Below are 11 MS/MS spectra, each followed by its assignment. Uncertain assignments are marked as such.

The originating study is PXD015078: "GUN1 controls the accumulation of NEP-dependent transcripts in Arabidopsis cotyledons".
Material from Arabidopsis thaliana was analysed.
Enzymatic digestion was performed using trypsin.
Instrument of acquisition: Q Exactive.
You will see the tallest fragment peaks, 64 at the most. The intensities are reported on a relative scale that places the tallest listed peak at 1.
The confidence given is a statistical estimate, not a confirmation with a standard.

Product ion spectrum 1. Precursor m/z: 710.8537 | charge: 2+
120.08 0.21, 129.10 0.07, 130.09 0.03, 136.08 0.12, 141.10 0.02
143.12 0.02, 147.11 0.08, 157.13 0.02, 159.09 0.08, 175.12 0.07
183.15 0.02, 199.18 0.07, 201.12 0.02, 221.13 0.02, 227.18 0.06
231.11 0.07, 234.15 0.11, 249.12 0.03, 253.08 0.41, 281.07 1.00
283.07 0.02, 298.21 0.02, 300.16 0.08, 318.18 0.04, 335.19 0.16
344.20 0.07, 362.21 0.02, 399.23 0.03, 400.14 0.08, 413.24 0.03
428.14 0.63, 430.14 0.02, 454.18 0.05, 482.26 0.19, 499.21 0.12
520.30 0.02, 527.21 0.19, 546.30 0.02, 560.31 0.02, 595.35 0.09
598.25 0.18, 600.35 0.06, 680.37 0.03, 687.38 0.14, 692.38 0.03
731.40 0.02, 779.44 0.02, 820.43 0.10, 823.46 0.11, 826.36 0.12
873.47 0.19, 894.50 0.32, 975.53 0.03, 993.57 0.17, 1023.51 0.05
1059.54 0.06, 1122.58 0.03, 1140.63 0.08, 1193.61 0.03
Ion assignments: 147.11 y1+ +K, 234.15 y2+ +S, 335.19 y3+ +T, 482.26 y4+ +F, 595.35 y5+ +I, 823.46 y7+ +ID, 894.50 y8+ +A, 993.57 y9+ +V, 1140.63 y10+ +F, 281.07 b2+ +C[Pyro-carbamidomethyl]H, 428.14 b3+ +F, 527.21 b4+ +V, 598.25 b5+ +A, 826.36 b7+ +ID, 129.10 y1-H2O+, 130.09 y1-NH3+, 253.08 a2+, 400.14 a3+, 499.21 a4+, 221.13 internal FT-CO, 231.11 internal FT-H2O, 249.12 internal FT, 300.16 internal AID, 318.18 internal FVA, 399.23 internal VAID, 413.24 internal AIDI, 120.08 imm F
ID: C[Pyro-carbamidomethyl]HFVAIDIFTSK
Certainty: 75%
Competing matches: something unlisted [25%]
Neutral mass: 1419.693 Da

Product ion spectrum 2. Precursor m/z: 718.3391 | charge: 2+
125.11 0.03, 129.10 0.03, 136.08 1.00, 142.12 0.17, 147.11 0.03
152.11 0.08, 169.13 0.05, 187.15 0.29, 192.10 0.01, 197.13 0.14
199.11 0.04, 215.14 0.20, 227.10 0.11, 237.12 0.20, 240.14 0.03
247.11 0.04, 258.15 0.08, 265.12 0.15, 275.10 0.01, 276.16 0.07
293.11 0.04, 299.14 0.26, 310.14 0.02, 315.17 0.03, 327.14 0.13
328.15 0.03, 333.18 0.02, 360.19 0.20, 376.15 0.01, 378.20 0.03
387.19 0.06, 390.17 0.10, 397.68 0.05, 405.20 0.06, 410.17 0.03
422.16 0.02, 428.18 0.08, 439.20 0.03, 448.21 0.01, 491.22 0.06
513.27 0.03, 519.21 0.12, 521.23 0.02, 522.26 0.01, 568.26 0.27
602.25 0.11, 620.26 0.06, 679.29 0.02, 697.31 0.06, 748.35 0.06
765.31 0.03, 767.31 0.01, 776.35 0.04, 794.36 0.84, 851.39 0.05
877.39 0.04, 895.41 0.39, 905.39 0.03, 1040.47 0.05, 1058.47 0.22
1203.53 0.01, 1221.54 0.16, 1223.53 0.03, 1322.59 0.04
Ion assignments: 147.11 y1+ +K, 276.16 y2+ +T[Formyl], 405.20 y3+ +E, 568.26 y4+ +Y, 697.31 y5+ +E, 794.36 y6+ +P, 397.68 y6++, 895.41 y7+ +T, 448.21 y7++, 1058.47 y8+ +Y, 1221.54 y9+ +Y, 1322.59 y10+ +T, 215.14 b2+ +LT, 378.20 b3+ +Y, 129.10 y1-H2O+, 258.15 y2-H2O+, 387.19 y3-H2O+, 679.29 y5-H2O+, 776.35 y6-H2O+, 877.39 y7-H2O+, 439.20 y7-H2O++, 1040.47 y8-H2O+, 521.23 y8-NH3++, 1203.53 y9-H2O+, 197.13 b2-H2O+, 360.19 b3-H2O+, 187.15 a2+, 199.11 internal TP, 227.10 internal PE, 237.12 internal TY-CO, 247.11 internal TY-H2O, 265.12 internal TY, 275.10 internal EY-H2O, 293.11 internal EY, 299.14 internal YY-CO, 327.14 internal YY, 390.17 internal PEY, 410.17 internal TYY-H2O, 422.16 internal EYE, 428.18 internal TYY, 491.22 internal YTPE, 519.21 internal PEYE, 136.08 imm Y
ID: LTYYTPEYET[Formyl]K
Certainty: 90%
Neutral mass: 1434.664 Da

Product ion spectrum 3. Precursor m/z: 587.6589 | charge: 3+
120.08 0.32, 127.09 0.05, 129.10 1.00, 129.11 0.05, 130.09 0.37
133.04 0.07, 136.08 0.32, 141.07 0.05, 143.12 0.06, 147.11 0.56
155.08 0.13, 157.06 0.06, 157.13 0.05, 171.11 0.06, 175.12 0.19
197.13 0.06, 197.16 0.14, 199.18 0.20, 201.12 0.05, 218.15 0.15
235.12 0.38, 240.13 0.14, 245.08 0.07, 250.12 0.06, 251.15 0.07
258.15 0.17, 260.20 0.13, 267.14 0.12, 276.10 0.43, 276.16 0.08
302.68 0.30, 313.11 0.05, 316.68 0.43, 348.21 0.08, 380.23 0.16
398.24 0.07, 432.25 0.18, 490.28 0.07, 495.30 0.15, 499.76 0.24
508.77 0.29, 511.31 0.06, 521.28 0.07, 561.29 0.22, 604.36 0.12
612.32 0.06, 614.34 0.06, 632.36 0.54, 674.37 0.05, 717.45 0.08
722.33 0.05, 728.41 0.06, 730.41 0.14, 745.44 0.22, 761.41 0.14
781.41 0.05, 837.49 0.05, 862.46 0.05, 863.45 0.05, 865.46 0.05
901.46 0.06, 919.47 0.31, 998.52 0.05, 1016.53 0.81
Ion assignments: 147.11 y1+ +K, 276.16 y2+ +E, 432.25 y4+ +GV, 561.29 y5+ +E, 674.37 y6+ +I, 761.41 y7+ +S, 862.46 y8+ +T, 919.47 y9+ +G, 1016.53 y10+ +P, 508.77 y10++, 157.06 b1+ +[Formyl]-Q, 398.24 b3+ +KL, 495.30 b4+ +P, 632.36 b5+ +H, 316.68 b5++, 745.44 b6+ +L, 129.10 y1-H2O+, 130.09 y1-NH3+, 258.15 y2-H2O+, 901.46 y9-H2O+, 998.52 y10-H2O+, 499.76 y10-H2O++, 267.14 b2-H2O+, 380.23 b3-H2O+, 614.34 b5-H2O+, 728.41 b6-NH3+, 604.36 a5+, 717.45 a6+, 127.09 internal PG-CO, 155.08 internal PG, 201.12 internal SI, 235.12 internal PH, 251.15 internal HL, 348.21 internal LPH
ID: [Formyl]-QKLPHLPGTSIEGVEK
Certainty: 90%
Neutral mass: 1759.955 Da

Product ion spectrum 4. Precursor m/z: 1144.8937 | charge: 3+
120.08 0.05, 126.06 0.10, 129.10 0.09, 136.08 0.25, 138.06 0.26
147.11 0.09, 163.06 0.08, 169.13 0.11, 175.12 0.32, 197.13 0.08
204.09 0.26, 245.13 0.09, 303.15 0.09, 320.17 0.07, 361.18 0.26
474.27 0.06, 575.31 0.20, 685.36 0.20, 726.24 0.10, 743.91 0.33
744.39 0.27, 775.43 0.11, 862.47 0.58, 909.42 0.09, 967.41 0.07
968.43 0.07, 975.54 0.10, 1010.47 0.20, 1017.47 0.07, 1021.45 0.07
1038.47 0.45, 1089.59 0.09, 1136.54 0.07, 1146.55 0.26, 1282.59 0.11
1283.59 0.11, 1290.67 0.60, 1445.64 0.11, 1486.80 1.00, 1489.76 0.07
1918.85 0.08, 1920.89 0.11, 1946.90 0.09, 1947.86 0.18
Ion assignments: 175.12 y1+ +R, 361.18 y3+ +GE, 474.27 y4+ +I, 575.31 y5+ +T, 775.43 y7+ +SL, 862.47 y8+ +S, 975.54 y9+ +I, 1089.59 y10+ +N, 1290.67 y12+ +SN, 1486.80 y14+ +PV, 743.91 y14++, 320.17 b2+ +YR, 967.41 b8+, 1038.47 b9+ +A, 1282.59 b11+ +PF, 1445.64 b12+ +Y, 1946.90 b18+, 303.15 b2-NH3+, 1021.45 b9-NH3+, 1010.47 a9+, 169.13 internal PV-CO, 197.13 internal PV, 245.13 internal PF, 120.08 imm F, 136.08 imm Y, 1283.59 b11+ iso1
ID: YRPS[Formyl]SAYNAPFYTTNGGAPVSNNISSLTIGER
Certainty: 20%
Competing matches: YRPSS[Formyl]AYNAPFYTTNGGAPVSNNISSLTIGER [20%]; something unlisted [60%]
Localization is not certain.
Neutral mass: 3431.659 Da

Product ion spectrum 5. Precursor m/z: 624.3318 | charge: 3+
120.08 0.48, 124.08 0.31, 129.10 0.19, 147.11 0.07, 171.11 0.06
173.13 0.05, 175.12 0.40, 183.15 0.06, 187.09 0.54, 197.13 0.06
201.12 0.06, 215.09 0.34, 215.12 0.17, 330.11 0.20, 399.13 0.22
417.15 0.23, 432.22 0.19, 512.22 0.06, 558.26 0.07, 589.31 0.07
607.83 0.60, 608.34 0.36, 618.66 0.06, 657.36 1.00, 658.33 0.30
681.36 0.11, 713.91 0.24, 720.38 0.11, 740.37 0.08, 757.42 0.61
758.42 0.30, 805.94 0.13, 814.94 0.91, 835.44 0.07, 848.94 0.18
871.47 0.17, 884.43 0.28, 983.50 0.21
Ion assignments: 175.12 y1+ +R, 432.22 y3+ +QE, 658.33 y5+ +PE, 607.83 y10++, 657.36 y11++ +V, 713.91 y12++ +I, 757.42 y13++ +S, 805.94 y14++ +D[Dehydrated], 558.26 b5+, 871.47 b8+ +VTL, 720.38 b13++, 848.94 b15++ +QE, 884.43 y7-NH3+, 983.50 y8-NH3+, 197.13 b2-CH4SO+, 740.37 b7-H2O+, 618.66 precursor-NH3+++, 173.13 internal SI-CO, 201.12 internal SI
ID: M[Oxidation]LD[Dehydrated]SIVTLVSRPEQER
Certainty: 75%
Competing matches: something unlisted [25%]
Neutral mass: 1869.974 Da

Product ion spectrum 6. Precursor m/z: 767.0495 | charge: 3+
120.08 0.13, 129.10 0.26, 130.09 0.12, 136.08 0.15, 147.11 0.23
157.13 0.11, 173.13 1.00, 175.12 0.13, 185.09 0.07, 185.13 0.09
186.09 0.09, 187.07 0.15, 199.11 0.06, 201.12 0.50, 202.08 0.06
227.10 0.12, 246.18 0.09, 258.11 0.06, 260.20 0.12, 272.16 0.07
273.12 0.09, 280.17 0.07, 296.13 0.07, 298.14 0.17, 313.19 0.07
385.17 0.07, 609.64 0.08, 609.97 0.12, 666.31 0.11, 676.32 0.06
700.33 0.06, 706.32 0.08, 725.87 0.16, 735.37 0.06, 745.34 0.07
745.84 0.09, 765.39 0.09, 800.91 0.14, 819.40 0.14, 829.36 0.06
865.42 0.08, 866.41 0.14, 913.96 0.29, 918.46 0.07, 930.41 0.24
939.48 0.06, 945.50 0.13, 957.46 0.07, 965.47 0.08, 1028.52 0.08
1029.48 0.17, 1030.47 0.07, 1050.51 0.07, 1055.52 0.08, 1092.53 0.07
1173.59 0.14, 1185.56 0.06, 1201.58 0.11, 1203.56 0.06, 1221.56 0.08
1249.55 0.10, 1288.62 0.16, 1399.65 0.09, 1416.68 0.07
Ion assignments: 147.11 y1+ +K, 260.20 y2+ +L, 939.48 y9+, 1173.59 y11+ +PH, 1288.62 y12+ +S[Formyl], 1416.68 y13+ +Q, 765.39 y14++ +L, 800.91 y15++ +A, 865.42 y16++ +E, 913.96 y17++ +P, 957.46 y18++ +S, 201.12 b2+ +TV, 272.16 b3+ +A, 129.10 y1-H2O+, 130.09 y1-NH3+, 1399.65 y13-NH3+, 700.33 y13-NH3++, 866.41 b9-NH3+, 173.13 a2+, 157.13 internal AL-CO, 185.09 internal SP, 185.13 internal AL, 186.09 internal AN, 199.11 internal PE-CO, 202.08 internal NS, 227.10 internal PE, 273.12 internal ANS, 298.14 internal PEA, 313.19 internal ALQ, 385.17 internal SPEA, 120.08 imm F
ID: TVANSPEALQS[Formyl]PHSSESAFALK
Certainty: 80%
Competing matches: something unlisted [20%]
Neutral mass: 2298.127 Da

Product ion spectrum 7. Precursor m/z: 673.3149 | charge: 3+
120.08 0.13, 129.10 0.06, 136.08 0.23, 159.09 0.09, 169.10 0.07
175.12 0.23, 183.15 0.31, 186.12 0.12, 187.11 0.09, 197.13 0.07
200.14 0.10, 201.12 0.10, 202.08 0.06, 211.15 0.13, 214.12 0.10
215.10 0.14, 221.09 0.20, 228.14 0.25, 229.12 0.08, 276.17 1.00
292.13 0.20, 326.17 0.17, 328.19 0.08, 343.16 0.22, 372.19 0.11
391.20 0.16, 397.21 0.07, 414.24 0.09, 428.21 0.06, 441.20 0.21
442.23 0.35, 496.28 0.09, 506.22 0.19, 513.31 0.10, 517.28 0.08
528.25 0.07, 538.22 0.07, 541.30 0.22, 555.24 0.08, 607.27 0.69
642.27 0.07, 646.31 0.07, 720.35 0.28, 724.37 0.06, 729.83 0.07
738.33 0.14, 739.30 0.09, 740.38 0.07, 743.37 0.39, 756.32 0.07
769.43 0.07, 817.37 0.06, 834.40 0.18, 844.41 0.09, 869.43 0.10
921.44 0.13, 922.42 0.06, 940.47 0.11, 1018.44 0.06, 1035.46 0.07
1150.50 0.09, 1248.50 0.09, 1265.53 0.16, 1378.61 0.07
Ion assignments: 175.12 y1+ +R, 517.28 y4+ +QVD, 743.37 y6+ +PE, 372.19 y6++, 844.41 y7+ +T, 940.47 y8-NH3+, 120.08 imm F, 136.08 imm Y
ID: QIGM[Oxidation]FC[Carbamidomethyl]YSGLTPEQVDR picked at isotope +1
Certainty: 85%
Competing matches: something unlisted [15%]
Neutral mass: 2016.923 Da (M+1 peak)

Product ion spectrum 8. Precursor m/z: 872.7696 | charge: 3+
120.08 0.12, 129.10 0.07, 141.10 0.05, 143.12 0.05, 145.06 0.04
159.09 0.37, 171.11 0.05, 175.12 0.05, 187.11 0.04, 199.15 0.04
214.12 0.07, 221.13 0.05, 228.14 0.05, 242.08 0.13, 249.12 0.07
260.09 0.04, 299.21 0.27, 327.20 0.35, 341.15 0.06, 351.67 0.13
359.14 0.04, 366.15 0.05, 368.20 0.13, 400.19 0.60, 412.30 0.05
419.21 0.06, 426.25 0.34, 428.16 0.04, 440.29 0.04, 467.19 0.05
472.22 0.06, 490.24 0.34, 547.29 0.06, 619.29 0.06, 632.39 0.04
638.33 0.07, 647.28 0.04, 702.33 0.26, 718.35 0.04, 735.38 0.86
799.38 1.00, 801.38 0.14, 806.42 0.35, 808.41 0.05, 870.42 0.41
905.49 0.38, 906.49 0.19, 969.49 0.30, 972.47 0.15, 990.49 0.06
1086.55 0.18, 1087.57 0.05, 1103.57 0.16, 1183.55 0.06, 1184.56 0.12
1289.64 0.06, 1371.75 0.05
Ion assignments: 175.12 y1+ +R, 419.21 y3+ +PM[Oxidation], 490.24 y4+ +A, 702.33 y6+ +PD, 351.67 y6++, 799.38 y7+ +P, 400.19 y7++, 870.42 y8+ +A, 969.49 y9+ +V, 171.11 b2+ +IG, 228.14 b3+ +G, 327.20 b4+ +V, 440.29 b5+ +I, 990.49 b10+, 1103.57 b11+ +L, 426.25 y4-CH4SO+, 638.33 y6-CH4SO+, 735.38 y7-CH4SO+, 368.20 y7-CH4SO++, 806.42 y8-CH4SO+, 905.49 y9-CH4SO+, 1086.55 b11-NH3+, 143.12 a2+, 299.21 a4+, 145.06 internal GS, 187.11 internal SV, 199.15 internal VV, 214.12 internal GGV, 242.08 internal N[Deamidated]GS-H2O, 260.09 internal N[Deamidated]GS, 359.14 internal WN[Deamidated]G, 472.22 internal LWN[Deamidated]G, 159.09 imm W
ID: IGGVIGYDNTLWN[Deamidated]GSVVAPPDAPM[Oxidation]R
Certainty: 90%
Taxon: Arabidopsis thaliana; Neutral mass: 2615.287 Da

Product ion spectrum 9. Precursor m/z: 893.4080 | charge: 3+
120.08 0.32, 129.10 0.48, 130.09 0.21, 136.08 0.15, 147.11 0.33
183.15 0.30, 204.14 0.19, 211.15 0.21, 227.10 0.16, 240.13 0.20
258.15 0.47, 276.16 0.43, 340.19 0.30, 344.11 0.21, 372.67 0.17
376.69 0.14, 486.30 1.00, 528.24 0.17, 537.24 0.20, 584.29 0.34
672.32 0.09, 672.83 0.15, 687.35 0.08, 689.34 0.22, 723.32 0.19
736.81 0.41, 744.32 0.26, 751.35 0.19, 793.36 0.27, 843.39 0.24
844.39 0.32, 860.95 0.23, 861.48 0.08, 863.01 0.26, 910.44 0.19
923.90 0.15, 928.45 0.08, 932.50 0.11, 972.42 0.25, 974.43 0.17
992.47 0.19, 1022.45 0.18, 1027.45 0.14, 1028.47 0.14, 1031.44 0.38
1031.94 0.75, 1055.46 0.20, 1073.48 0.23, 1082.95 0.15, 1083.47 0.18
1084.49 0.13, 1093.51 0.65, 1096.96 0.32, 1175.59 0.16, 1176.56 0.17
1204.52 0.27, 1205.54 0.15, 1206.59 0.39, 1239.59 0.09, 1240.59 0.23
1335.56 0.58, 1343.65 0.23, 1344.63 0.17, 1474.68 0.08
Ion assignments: 147.11 y1+ +K, 276.16 y2+ +E, 486.30 y4+ +PI, 992.47 y8+, 1093.51 y9+ +T, 1206.59 y10+ +L, 1343.65 y11+ +H, 672.32 y11++, 1474.68 y12+ +M, 972.42 b8+, 1073.48 b9+ +T, 1204.52 b10+ +M, 1335.56 b11+ +M, 736.81 b12++ +H, 793.36 b13++ +L, 923.90 b15++ +TC[Carbamidomethyl], 974.43 b16++ +T, 1031.44 b17++ +N, 1096.96 b18++ +M, 129.10 y1-H2O+, 130.09 y1-NH3+, 258.15 y2-H2O+, 584.29 b5-H2O+, 744.32 b6-H2O+, 843.39 b7-H2O+, 844.39 b7-NH3+, 1055.46 b9-H2O+, 1022.45 b17-H2O++, 183.15 internal PI-CO, 211.15 internal PI, 340.19 internal PIE, 1031.94 b17++ iso1
ID: M[Oxidation]QNVIC[Carbamidomethyl]VE[Dehydrated]TMMHLTC[Carbamidomethyl]TNMPIEK
Certainty: 20%
Competing matches: M[Oxidation]QNVIC[Carbamidomethyl]VET[Dehydrated]MMHLTC[Carbamidomethyl]TNMPIEK [10%]; something unlisted [70%]
Localization is not certain.
Neutral mass: 2677.202 Da

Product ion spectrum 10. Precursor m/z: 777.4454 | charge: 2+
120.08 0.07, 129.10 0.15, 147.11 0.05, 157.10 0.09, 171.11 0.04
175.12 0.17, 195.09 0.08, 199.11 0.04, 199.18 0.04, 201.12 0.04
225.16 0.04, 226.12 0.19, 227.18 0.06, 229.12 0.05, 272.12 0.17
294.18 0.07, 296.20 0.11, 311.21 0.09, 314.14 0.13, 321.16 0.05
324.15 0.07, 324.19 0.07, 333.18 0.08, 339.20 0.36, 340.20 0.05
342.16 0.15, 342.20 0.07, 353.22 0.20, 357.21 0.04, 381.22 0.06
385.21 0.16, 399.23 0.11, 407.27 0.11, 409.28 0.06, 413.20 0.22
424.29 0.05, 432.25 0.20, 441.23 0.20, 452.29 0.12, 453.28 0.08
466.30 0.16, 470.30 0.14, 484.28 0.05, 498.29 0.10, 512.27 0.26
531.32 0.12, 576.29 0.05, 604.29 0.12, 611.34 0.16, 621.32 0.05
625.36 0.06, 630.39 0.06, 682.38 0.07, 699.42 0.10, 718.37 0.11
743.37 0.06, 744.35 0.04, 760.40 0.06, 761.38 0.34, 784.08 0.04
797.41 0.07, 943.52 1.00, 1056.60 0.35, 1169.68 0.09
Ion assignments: 147.11 y1+ +K, 333.18 y3+ +AD, 432.25 y4+ +V, 531.32 y5+ +V, 630.39 y6+ +V, 943.52 y9+ +PTD, 1056.60 y10+ +L, 1169.68 y11+ +L, 157.10 b2+ +GV, 272.12 b3+ +S[Formyl], 385.21 b4+ +L, 498.29 b5+ +L, 129.10 a2+, 357.21 a4+, 470.30 a5+, 314.14 internal PTD, 324.19 internal S[Formyl]LL-H2O, 342.20 internal S[Formyl]LL, 512.27 internal PTDVV, 611.34 internal PTDVVV
ID: GVS[Formyl]LLLPTDVVVADK
Certainty: 70%
Competing matches: [Formyl]-GVSLLLPTDVVVADK [15%]; something unlisted [15%]
Localization is not certain.
Taxon: Arabidopsis thaliana; Neutral mass: 1552.876 Da

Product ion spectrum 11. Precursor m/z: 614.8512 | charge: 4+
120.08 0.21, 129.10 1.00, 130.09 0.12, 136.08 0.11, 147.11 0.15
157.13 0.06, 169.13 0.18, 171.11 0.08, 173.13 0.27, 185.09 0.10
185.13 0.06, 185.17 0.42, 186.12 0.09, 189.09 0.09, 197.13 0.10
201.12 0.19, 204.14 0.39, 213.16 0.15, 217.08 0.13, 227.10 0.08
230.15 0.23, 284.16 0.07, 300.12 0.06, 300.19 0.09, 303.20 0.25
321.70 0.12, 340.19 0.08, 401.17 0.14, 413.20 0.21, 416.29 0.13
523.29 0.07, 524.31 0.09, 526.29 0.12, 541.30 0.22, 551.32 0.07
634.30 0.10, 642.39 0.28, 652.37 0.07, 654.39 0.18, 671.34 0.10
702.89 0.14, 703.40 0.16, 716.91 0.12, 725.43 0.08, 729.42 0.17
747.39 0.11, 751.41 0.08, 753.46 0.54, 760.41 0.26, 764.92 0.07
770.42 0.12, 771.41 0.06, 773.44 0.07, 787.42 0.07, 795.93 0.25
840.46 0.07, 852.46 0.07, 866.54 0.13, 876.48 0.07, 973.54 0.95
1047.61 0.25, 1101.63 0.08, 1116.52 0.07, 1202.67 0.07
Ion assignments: 147.11 y1+ +K, 204.14 y2+ +G, 303.20 y3+ +V, 416.29 y4+ +I, 642.39 y6+ +PE, 321.70 y6++, 729.42 y7+ +S, 876.48 y8+ +F, 973.54 y9+ +P, 1101.63 y10+ +K, 551.32 y10++, 1202.67 y11+ +T, 652.37 y12++ +T, 702.89 y13++ +T, 760.41 y14++ +D, 795.93 y15++ +A, 852.46 y16++ +L, 213.16 b2+ +VL, 753.46 b7+, 866.54 b8+ +L, 129.10 y1-H2O+, 130.09 y1-NH3+, 186.12 y2-H2O+, 751.41 y14-H2O++, 787.42 y15-NH3++, 185.17 a2+, 157.13 internal LA-CO, 169.13 internal PV-CO, 185.09 internal SP, 185.13 internal LA, 189.09 internal SE-CO, 197.13 internal PV, 217.08 internal SE, 227.10 internal PE, 230.15 internal TK, 284.16 internal PVS, 340.19 internal PEI, 413.20 internal PVSE, 671.34 internal PFSPEI, 120.08 imm F
ID: VLKPVSELADTTTKPFSPEIVGK
Certainty: 99%
Neutral mass: 2455.376 Da